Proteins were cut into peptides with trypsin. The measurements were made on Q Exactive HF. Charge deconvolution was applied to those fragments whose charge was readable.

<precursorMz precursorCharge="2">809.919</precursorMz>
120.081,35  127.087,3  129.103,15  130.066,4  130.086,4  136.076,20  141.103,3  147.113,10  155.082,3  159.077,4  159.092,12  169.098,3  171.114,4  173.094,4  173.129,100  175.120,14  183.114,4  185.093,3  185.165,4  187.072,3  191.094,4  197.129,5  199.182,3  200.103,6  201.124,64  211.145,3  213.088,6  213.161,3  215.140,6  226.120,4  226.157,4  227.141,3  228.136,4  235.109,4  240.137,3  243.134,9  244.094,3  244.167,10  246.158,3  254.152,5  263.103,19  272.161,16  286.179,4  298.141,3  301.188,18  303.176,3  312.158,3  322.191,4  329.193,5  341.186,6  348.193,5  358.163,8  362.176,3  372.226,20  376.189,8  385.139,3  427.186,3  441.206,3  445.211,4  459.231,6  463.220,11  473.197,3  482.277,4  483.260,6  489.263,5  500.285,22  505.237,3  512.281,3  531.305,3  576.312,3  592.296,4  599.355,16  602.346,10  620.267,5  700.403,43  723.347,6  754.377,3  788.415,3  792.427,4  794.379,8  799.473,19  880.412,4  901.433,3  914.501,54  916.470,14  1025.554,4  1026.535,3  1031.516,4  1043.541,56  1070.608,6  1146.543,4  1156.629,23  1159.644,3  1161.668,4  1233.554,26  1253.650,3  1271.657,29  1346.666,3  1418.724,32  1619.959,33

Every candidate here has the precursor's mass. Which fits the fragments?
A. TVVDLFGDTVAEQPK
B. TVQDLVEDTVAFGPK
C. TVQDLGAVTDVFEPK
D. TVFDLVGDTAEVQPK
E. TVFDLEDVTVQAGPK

The answer is TVFDLEDVTVQAGPK, option E. Number of matched b and y ions: 5 for A, 5 for B, 4 for C, 11 for D and 17 for E.

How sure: 0.99
Assignments: 120.081 [imm F] | 127.087 [internal GP-CO] | 129.103 [y1-H2O] | 130.086 [y1-NH3] | 147.113 [y1] | 155.082 [internal GP] | 173.129 [a2] | 183.114 [b2-H2O] | 200.103 [internal QA] | 201.124 [b2] | 215.140 [internal LE-CO] | 226.120 [internal AGP] | 226.157 [y2-H2O] | 227.141 [y2-NH3] | 228.136 [internal VQ] | 235.109 [internal FD-CO] | 243.134 [internal LE] | 244.167 [y2] | 263.103 [internal FD] | 301.188 [y3] | 348.193 [b3] | 358.163 [internal DLE] | 362.176 [internal VFD] | 372.226 [y4] | 376.189 [internal FDL] | 445.211 [b4-H2O] | 463.220 [b4] | 483.260 [y5-NH3] | 500.285 [y5] | 576.312 [b5] | 599.355 [y6] | 700.403 [y7] | 799.473 [y8] | 901.433 [b8-H2O] | 914.501 [y9] | 1043.541 [y10] | 1156.629 [y11] | 1253.650 [y12-H2O] | 1271.657 [y12] | 1418.724 [y13]